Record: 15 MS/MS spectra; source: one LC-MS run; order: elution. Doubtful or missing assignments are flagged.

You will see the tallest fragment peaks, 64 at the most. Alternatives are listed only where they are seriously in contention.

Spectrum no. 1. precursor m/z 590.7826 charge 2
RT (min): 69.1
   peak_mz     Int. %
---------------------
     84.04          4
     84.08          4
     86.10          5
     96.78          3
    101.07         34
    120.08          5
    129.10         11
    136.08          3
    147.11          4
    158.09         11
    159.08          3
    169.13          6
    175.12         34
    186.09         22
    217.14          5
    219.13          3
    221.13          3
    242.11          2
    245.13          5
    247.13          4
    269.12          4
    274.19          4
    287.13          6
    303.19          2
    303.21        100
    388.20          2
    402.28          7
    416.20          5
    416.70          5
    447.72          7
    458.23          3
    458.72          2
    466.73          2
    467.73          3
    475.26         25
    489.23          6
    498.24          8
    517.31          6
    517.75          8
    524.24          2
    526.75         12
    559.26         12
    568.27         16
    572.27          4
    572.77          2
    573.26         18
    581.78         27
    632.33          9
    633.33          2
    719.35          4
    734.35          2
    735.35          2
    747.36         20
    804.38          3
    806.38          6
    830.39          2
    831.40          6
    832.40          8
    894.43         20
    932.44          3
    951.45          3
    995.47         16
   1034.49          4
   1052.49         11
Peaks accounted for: nothing assigned
Top hit: no peptide assigned

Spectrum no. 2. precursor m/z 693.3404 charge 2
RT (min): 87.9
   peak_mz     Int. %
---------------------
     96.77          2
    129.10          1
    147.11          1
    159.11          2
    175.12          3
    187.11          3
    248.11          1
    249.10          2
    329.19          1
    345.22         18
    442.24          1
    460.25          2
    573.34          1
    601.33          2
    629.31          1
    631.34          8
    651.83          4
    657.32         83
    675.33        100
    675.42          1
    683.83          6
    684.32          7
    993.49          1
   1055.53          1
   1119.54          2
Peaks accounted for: nothing assigned
Top hit: no reliable match

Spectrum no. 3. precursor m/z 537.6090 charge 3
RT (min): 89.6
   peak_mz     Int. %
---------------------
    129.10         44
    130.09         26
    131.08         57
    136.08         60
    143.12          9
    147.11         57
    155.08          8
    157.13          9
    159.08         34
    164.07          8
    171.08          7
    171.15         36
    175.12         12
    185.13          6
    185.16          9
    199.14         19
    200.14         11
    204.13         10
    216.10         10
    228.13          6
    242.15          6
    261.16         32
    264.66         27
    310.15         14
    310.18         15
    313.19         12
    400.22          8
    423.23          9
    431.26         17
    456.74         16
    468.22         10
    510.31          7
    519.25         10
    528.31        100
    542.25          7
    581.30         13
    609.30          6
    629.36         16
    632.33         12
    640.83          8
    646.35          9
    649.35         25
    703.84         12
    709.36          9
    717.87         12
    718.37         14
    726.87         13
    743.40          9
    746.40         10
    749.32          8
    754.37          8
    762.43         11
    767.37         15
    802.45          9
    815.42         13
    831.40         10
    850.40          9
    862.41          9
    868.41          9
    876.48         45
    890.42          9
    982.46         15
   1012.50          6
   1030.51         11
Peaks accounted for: {"129.10": "y1-H2O", "130.09": "y1-NH3", "131.08": "y3^2", "147.11": "y1", "155.08": "int(PG)", "159.08": "b2", "204.13": "y2", "216.10": "int(TN)", "228.13": "int(GLG)", "261.16": "y3", "264.66": "y6^2", "310.15": "int(TAH)", "423.23": "int(TAHI)", "431.26": "y5", "468.22": "b5", "528.31": "y6", "542.25": "b11^2", "581.30": "b6", "629.36": "y7", "640.83": "y13^2", "717.87": "y15-H2O^2", "718.37": "y15-NH3^2", "726.87": "y15^2", "743.40": "y8", "767.37": "b8", "850.40": "b9-H2O", "868.41": "b9", "982.46": "b10", "1012.50": "y11-H2O", "1030.51": "y11"}
Top hit: SATAHIGETNTPGLGGK (0.99)

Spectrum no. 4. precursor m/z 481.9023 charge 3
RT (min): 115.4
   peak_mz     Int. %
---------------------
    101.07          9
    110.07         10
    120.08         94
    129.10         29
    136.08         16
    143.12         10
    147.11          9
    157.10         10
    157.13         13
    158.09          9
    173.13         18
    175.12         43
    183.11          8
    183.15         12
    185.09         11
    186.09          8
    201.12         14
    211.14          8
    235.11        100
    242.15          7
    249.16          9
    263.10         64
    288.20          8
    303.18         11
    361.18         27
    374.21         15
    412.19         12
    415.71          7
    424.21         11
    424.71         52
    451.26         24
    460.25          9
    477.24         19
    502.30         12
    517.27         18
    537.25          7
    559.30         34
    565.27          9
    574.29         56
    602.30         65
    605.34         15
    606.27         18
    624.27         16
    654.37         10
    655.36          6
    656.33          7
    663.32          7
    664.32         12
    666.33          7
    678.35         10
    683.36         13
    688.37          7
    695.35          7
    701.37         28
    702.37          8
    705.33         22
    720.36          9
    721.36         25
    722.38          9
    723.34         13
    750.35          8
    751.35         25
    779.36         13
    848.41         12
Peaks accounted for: {"110.07": "imm H", "120.08": "imm F", "158.09": "y1-NH3", "175.12": "y1", "361.18": "y3", "460.25": "y4", "517.27": "y5", "574.29": "y6", "624.27": "b6", "705.33": "b7-H2O", "721.36": "y7", "723.34": "b7"}
Top hit: EH[Carbamidomethyl]GGVSVFGGVGER (0.35) / [Carbamidomethyl]-EHGGVSVFGGVGER (0.25) / E[Carbamidomethyl]HGGVSVFGGVGER (0.10)

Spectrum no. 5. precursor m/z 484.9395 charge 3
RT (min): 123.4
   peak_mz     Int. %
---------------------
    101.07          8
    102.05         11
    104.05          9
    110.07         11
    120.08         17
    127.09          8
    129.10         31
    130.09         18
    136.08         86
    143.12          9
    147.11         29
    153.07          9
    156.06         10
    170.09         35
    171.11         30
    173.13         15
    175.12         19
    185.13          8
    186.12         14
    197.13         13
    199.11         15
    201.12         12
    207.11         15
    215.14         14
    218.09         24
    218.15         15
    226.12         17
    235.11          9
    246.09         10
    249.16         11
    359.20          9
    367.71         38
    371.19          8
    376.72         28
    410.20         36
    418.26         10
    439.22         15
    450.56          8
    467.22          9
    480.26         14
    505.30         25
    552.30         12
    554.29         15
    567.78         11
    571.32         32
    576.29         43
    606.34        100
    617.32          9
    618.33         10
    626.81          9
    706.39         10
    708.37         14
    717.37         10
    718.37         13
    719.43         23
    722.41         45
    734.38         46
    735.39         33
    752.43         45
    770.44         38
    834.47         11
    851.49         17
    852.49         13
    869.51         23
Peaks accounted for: {"129.10": "y1-H2O", "130.09": "y1-NH3", "136.08": "imm Y", "147.11": "y1", "201.12": "y2-NH3", "218.15": "y2", "226.12": "b2-NH3", "418.26": "y4", "505.30": "y5", "554.29": "b6-NH3", "571.32": "b6", "606.34": "y6", "618.33": "b12^2", "719.43": "y7", "734.38": "b7"}
Top hit: GK[Carbamidomethyl]ISGAYITSSLAK (0.35) / [Carbamidomethyl]-GKISGAYITSSLAK (0.20)

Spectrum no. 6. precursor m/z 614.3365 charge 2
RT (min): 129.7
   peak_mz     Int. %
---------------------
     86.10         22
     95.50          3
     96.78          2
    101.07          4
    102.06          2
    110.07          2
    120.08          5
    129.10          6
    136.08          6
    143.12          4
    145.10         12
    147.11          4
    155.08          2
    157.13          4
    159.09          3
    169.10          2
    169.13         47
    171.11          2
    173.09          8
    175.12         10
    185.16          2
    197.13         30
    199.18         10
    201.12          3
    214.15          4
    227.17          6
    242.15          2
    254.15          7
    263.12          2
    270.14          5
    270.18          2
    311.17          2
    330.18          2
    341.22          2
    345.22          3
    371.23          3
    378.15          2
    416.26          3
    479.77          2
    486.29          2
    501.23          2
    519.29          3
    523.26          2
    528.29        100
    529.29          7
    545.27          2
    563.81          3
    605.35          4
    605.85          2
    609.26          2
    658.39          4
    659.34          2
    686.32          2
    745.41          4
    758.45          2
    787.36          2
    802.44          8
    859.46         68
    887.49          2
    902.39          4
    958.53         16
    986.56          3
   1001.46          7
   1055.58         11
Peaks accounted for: nothing assigned
Top hit: none found

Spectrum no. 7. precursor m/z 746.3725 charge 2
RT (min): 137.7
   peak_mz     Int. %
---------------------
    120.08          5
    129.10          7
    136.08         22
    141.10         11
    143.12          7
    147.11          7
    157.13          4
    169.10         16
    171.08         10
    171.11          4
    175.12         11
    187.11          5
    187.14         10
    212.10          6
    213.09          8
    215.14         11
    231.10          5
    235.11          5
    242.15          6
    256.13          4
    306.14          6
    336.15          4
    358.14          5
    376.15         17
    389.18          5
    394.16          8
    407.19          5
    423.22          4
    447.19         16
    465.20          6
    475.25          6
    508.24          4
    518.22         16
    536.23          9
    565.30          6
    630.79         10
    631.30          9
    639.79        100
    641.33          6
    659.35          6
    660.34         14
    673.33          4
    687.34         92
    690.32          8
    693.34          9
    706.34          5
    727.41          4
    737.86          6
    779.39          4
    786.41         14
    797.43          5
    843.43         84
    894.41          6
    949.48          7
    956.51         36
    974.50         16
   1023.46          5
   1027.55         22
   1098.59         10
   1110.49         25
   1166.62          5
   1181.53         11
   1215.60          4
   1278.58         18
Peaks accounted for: {"136.08": "imm Y", "143.12": "int(LG-CO)", "171.11": "int(LG)", "175.12": "y1", "213.09": "b2-H2O", "231.10": "b2", "235.11": "int(YA)", "242.15": "int(ALG)", "256.13": "int(PTG)", "306.14": "int(YAA)", "336.15": "int(TYA)", "376.15": "b3-H2O", "394.16": "b3", "407.19": "int(TYAA)", "447.19": "b4-H2O", "465.20": "b4", "508.24": "a5", "518.22": "b5-H2O", "536.23": "b5", "631.30": "b6-H2O", "687.34": "y7", "706.34": "b7", "737.86": "precursor-NH3^2", "786.41": "y8", "843.43": "y9", "956.51": "y10", "1027.55": "y11", "1098.59": "y12"}
Top hit: ETYAALGVPTGS[Formyl]AAR (0.50) / ETYAALGVPT[Formyl]GSAAR (0.35)

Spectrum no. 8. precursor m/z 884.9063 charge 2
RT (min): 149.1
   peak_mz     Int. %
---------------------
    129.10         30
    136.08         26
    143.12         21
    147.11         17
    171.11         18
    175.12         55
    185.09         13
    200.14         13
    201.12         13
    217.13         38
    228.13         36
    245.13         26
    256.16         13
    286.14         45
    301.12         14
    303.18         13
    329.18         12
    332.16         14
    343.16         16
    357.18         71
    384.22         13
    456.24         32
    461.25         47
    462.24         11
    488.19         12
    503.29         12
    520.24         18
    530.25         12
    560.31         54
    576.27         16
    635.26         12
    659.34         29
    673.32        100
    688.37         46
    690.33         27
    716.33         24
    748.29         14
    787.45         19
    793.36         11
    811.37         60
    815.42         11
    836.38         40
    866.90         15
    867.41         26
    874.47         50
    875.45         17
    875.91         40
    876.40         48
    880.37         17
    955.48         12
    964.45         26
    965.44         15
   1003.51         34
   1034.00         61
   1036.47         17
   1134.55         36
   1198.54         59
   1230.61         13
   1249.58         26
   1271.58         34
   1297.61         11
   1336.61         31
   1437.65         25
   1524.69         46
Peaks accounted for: {"175.12": "y1", "185.09": "int(PS)", "200.14": "int(VQ-CO)", "201.12": "int(SI)", "217.13": "a2", "228.13": "int(VQ)", "245.13": "b2", "286.14": "int(PST)", "303.18": "y2", "329.18": "int(SIQ)", "332.16": "b3", "488.19": "int(PSTSD)", "503.29": "y4", "520.24": "b5", "560.31": "y5", "635.26": "b6", "688.37": "y6", "748.29": "b7-H2O", "787.45": "y7", "811.37": "y15^2", "874.47": "y8", "875.91": "precursor-H2O^2", "876.40": "precursor-NH3^2", "1003.51": "y9", "1134.55": "y10", "1249.58": "y11", "1336.61": "y12", "1437.65": "y13", "1524.69": "y14"}
Top hit: FPSTSDMESVQGSIQR (0.75)

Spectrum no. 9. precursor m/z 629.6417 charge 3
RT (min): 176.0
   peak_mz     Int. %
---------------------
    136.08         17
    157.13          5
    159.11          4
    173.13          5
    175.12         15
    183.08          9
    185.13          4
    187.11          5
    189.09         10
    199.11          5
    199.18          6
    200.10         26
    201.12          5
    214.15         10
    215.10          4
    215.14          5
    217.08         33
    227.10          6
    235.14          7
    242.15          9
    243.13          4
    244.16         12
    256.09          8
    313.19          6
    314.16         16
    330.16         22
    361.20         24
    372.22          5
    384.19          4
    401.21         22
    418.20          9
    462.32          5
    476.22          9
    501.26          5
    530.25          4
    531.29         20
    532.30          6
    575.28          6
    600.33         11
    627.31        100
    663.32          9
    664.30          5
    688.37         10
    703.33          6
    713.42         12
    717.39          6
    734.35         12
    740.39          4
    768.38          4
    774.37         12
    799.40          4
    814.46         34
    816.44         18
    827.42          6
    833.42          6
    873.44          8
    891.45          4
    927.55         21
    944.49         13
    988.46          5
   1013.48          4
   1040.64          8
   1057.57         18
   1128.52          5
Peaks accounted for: {"175.12": "y1", "215.14": "a2", "242.15": "int(AAV)", "243.13": "b2", "314.16": "y5^2", "384.19": "y3-NH3", "401.21": "y3", "530.25": "y4", "627.31": "y5", "703.33": "b6", "740.39": "y6", "774.37": "b7", "827.42": "y7", "873.44": "b8", "988.46": "b9", "1013.48": "y9", "1128.52": "b11-H2O"}
Top hit: IEELM[Oxidation]AAVDASIPEPER isolated at M+1 (0.99)

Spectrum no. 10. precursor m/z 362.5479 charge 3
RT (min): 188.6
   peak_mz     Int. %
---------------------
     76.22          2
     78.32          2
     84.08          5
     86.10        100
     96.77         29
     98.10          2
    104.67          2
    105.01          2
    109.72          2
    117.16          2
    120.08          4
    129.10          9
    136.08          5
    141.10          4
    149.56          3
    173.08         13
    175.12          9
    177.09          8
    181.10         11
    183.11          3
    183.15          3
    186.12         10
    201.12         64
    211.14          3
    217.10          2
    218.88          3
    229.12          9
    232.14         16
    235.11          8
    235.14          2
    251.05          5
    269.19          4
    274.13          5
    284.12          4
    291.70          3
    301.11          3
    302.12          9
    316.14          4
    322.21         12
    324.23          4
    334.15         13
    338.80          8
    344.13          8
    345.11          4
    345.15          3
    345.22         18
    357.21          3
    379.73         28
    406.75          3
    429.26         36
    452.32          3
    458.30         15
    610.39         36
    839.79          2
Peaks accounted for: {"86.10": "imm L/I", "175.12": "y1", "201.12": "a2", "229.12": "b2", "232.14": "y2", "322.21": "y5^2", "345.22": "y3", "379.73": "y6^2", "429.26": "y7^2", "458.30": "y4"}
Top hit: DLVDK[Carbamidomethyl]LLGR (0.75)

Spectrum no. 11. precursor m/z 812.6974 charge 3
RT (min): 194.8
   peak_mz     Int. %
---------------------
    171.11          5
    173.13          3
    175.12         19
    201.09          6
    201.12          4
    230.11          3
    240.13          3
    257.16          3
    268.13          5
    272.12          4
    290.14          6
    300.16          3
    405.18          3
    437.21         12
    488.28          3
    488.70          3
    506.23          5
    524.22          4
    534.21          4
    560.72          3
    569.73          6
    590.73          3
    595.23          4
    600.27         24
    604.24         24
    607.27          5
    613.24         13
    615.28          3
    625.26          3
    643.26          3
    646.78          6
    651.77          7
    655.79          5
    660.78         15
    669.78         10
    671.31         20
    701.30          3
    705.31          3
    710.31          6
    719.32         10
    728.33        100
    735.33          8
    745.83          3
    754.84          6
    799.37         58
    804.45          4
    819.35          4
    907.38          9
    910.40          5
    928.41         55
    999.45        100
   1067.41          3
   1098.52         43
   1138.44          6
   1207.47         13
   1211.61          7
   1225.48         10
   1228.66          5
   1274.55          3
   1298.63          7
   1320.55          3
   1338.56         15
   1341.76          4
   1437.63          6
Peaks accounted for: {"171.11": "int(VA)", "175.12": "y1", "201.09": "int(AE)", "230.11": "int(TQ)", "272.12": "int(AEA)", "290.14": "y2", "300.16": "int(VAE)", "437.21": "y3", "600.27": "y4", "604.24": "b11-H2O^2", "613.24": "b11^2", "660.78": "b12-H2O^2", "669.78": "b12^2", "671.31": "y5", "719.32": "b13^2", "728.33": "y6", "745.83": "b14-H2O^2", "754.84": "b14^2", "799.37": "y7", "819.35": "b15^2", "910.40": "y8-H2O", "928.41": "y8", "999.45": "y9", "1098.52": "y10", "1207.47": "b11-H2O", "1211.61": "y11", "1225.48": "b11", "1320.55": "b12-H2O", "1338.56": "b12", "1437.63": "b13"}
Top hit: KM[Dioxidation]ETTQGDC[Carbamidomethyl]AALVAEAGAYFDR (0.80)

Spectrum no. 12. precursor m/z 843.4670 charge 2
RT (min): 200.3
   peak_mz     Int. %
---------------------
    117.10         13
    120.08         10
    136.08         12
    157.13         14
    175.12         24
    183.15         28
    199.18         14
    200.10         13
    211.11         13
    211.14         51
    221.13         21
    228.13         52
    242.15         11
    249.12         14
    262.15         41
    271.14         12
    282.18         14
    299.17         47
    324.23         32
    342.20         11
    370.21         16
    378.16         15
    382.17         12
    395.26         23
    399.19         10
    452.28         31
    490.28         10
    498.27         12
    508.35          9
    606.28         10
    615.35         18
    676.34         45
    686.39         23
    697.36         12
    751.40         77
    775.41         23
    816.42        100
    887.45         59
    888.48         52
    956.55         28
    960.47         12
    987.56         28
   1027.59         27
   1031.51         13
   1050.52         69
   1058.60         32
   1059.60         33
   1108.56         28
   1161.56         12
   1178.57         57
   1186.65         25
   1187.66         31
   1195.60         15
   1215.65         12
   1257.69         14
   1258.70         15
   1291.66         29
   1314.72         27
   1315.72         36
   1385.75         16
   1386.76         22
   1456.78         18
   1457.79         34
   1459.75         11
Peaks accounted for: {"175.12": "y1", "200.10": "int(AAG)", "211.11": "b2-NH3", "228.13": "b2", "271.14": "int(QAA)", "299.17": "b3", "370.21": "b4", "490.28": "y4", "498.27": "b6", "676.34": "y6", "697.36": "b8", "775.41": "y7", "987.56": "y9", "1058.60": "y10", "1059.60": "y10 isotope", "1186.65": "y11", "1187.66": "y11 isotope", "1257.69": "y12", "1258.70": "y12 isotope", "1314.72": "y13", "1315.72": "y13 isotope", "1385.75": "y14", "1386.76": "y14 isotope", "1456.78": "y15", "1457.79": "y15 isotope"}
Top hit: VQAAGAQAVLVGEALMR isolated at M+2 (0.99)

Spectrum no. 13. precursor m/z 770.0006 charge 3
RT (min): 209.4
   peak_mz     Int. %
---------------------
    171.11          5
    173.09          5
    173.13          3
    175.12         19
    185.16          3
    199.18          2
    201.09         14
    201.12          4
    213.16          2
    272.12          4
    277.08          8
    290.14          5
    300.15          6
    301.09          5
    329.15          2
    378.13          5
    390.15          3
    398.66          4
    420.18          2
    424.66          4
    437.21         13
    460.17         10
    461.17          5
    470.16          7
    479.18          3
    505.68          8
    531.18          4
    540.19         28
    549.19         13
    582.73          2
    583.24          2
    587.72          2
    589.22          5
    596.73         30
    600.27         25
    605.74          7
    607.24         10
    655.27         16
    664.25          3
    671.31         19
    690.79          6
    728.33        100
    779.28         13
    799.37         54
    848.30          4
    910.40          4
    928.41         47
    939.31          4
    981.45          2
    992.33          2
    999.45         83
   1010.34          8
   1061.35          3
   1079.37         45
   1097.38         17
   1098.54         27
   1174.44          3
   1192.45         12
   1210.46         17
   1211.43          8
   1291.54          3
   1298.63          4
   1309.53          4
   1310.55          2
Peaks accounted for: {"171.11": "int(VA)", "173.09": "int(AE-CO)", "175.12": "y1", "185.16": "int(LV-CO)", "201.09": "int(AE)", "213.16": "int(LV)", "272.12": "int(AEA)", "290.14": "y2", "300.15": "int(VAE)", "329.15": "int(AEAG)", "420.18": "y3-NH3", "437.21": "y3", "600.27": "y4", "671.31": "y5", "728.33": "y6", "799.37": "y7", "910.40": "y8-H2O", "928.41": "y8", "999.45": "y9", "1079.37": "b10-H2O", "1097.38": "b10", "1192.45": "b11-H2O", "1210.46": "b11", "1309.53": "b12"}
Top hit: M[Dioxidation]ETTQGDC[Carbamidomethyl]AALVAEAGAYFDR (0.85)

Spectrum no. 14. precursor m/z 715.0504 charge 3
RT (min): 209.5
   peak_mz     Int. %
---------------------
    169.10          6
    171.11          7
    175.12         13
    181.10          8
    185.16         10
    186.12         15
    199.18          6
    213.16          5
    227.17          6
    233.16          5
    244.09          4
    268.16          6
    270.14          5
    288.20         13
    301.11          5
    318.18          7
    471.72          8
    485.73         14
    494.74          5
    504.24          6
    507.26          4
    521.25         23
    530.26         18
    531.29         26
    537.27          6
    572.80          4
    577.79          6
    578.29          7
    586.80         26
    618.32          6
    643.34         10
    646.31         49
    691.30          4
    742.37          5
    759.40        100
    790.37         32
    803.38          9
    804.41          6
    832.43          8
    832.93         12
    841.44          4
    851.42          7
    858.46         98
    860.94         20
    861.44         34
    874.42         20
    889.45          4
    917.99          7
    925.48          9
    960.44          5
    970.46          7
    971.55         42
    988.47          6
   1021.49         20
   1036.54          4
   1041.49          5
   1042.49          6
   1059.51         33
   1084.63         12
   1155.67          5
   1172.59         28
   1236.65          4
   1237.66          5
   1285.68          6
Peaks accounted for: {"175.12": "y1", "185.16": "int(LV-CO)", "199.18": "int(LL-CO)", "213.16": "int(LV)", "227.17": "int(LL)", "244.09": "int(NE)", "268.16": "b2-H2O", "270.14": "int(PTA)", "288.20": "y2", "485.73": "b9-H2O^2", "494.74": "b9^2", "521.25": "b10-H2O^2", "530.26": "b10^2", "531.29": "y4", "577.79": "b11-H2O^2", "578.29": "b11-H2O^2 isotope", "586.80": "b11^2", "618.32": "b5", "643.34": "b12^2", "646.31": "y5", "742.37": "y6-NH3", "759.40": "y6", "790.37": "b7", "841.44": "y7-NH3", "858.46": "y7", "970.46": "b9-H2O", "971.55": "y8", "988.47": "b9", "1041.49": "b10-H2O", "1042.49": "b10-NH3", "1059.51": "b10", "1084.63": "y9", "1155.67": "y10", "1172.59": "b11", "1285.68": "b12"}
Top hit: VK[Carboxymethyl]FANGDPTALLVIDNELR (0.70)

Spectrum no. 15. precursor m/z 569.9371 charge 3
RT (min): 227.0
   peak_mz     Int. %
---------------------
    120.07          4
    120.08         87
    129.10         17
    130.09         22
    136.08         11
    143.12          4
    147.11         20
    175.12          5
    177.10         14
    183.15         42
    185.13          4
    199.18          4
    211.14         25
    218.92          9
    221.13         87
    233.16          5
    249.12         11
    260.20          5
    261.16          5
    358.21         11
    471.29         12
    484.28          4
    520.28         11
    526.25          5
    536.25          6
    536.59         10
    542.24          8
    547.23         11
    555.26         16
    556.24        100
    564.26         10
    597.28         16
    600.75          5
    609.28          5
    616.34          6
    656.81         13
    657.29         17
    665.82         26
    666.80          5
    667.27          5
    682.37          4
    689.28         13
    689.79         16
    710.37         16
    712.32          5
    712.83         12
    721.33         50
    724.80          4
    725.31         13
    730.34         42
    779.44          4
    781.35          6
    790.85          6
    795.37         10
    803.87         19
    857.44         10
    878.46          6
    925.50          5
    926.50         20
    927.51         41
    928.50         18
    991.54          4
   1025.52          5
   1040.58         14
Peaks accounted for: {"120.08": "imm F", "129.10": "y1-H2O", "130.09": "y1-NH3", "136.08": "imm Y", "147.11": "y1", "185.13": "int(AL)", "221.13": "a2", "249.12": "b2", "260.20": "y2", "536.25": "int(SWYV)", "564.26": "precursor-NH3^3", "597.28": "y5", "609.28": "y10^2", "656.81": "y11-H2O^2", "665.82": "y11^2", "721.33": "y12-H2O^2", "730.34": "y12^2", "795.37": "y13-NH3^2", "803.87": "y13^2"}
Top hit: TFELSPSWYVEALK + a calcium ion in place of two protons (+37.947 Da) (site open) (0.90)

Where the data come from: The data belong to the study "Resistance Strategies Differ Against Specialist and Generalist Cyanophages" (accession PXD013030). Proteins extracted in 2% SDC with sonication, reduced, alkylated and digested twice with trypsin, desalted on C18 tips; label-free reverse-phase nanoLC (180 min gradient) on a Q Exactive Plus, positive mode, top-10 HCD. Recorded for this sample: organism: Synechococcus; treatment: cyanophage infection. Protease for the digest: trypsin. Fragmentation was done with HCD.